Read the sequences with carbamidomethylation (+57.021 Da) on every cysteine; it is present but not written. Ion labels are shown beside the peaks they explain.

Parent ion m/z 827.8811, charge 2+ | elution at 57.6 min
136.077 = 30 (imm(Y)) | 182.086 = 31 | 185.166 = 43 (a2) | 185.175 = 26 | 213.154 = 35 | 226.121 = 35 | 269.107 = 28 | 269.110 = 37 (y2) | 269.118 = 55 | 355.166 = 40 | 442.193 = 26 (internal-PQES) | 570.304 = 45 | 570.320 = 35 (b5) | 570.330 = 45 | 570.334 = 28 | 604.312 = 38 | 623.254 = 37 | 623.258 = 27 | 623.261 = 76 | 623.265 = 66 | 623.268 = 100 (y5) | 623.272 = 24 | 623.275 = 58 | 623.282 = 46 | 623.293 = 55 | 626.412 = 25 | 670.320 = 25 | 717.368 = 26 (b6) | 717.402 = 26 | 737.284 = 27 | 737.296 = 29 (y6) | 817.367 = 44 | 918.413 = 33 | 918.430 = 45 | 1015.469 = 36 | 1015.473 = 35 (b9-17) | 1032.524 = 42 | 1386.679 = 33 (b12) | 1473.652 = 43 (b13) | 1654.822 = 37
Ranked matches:
  LVDEIFNSNPQESY (0.80)
Neutral mass: 1653.748 Da

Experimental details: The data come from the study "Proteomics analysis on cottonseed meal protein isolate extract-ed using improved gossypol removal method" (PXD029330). The material is from Gossypium hirsutum. Experimental condition: material: cottonseed meal protein isolate; treatment: gossypol removal (phosphoric acid in ethanol). Enzyme used for proteolysis: trypsin. Run on TripleTOF 6600.